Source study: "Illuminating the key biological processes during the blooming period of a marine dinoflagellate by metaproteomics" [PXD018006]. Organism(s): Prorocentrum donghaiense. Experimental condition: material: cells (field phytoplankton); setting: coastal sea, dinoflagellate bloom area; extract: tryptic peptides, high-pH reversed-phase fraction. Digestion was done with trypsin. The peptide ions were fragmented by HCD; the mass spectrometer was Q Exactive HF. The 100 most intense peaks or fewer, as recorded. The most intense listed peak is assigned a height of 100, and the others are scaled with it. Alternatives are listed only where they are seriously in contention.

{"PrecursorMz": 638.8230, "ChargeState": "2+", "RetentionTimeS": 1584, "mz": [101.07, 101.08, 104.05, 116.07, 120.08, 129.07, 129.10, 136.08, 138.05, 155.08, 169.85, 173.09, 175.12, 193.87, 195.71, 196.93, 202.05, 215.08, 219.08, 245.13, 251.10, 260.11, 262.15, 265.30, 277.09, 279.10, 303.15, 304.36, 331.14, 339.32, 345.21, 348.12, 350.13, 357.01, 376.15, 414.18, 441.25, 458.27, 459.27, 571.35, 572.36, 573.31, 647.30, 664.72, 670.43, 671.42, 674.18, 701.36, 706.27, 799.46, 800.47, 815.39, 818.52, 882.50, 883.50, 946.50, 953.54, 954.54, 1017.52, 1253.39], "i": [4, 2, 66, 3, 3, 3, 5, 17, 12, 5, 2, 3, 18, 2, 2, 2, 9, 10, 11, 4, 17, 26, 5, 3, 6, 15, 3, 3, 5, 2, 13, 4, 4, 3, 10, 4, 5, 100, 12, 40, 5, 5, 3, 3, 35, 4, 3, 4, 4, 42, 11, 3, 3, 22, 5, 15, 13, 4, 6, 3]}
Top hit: GAMAM(ox)EVIPVSR (confident)
Elemental formula: C53H93N15O17S2; Bond coverage: 9 of 11; Observed mass: 1275.631 Da; Order taken from the database: G1-A2, P9-V10
Identified fragments: 458.27 y4, 104.05 imm(M), 799.46 y7, 571.35 y5, 670.43 y6, 260.11 b3, 882.50 y8-CH4SO, 175.12 y1, 946.50 y8, 953.54 y9-CH4SO, 459.27 y4 M+1, 219.08 internal-AM(ox), 800.47 y7 M+1, 376.15 internal-M(ox)EV, 277.09 internal-M(ox)E, 331.14 b4, 572.36 y5 M+1, 441.25 y4-NH3, 883.50 y8-CH4SO M+1, 262.15 y2, 954.54 y9-CH4SO M+1, 348.12 internal-AM(ox)E, 245.13 y2-NH3, 101.07 a2, 414.18 b5-CH4SO, 303.15 a4, 129.07 b2